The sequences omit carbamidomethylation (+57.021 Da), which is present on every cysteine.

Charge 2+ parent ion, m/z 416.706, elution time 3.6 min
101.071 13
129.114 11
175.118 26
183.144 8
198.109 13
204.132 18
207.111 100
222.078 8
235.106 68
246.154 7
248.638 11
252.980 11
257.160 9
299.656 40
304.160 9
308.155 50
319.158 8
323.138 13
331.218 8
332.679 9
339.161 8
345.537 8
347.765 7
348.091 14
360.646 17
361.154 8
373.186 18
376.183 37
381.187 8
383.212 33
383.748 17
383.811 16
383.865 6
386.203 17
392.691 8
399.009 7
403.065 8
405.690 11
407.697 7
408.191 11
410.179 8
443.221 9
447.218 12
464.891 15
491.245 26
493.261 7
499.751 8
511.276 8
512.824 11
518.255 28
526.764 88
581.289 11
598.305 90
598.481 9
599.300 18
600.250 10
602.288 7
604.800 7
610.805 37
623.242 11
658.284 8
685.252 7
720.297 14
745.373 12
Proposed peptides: {"SFSQHAR": "high"}
Modified residues: none
Bonds covered: 6 of 6
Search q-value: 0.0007
Specificity: one end was not made by the enzyme
Peak assignments:
101.071 Imm-Q
129.114 Imm-R
175.118 y1+
207.111 a2+
235.106 b2+
246.154 y2+
299.656 y5++
373.186 y6++
383.212 y3+
407.697 precursor-H2O++
408.191 precursor-NH3++
493.261 y4-H2O+
511.276 y4+
581.289 y5-NH3+
598.305 y5+
658.284 b6+
745.373 y6+

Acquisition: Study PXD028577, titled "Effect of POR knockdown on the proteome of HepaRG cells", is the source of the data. The sample material stems from Homo sapiens. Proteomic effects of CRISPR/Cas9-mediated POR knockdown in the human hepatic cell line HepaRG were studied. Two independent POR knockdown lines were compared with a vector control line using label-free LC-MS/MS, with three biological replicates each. Sample conditions: strain: HepaRG; material: differentiated HepaRG cells. The protease used was trypsin. The mass spectrometer used for acquisition was 6550 iFunnel Q-TOF LC/MS.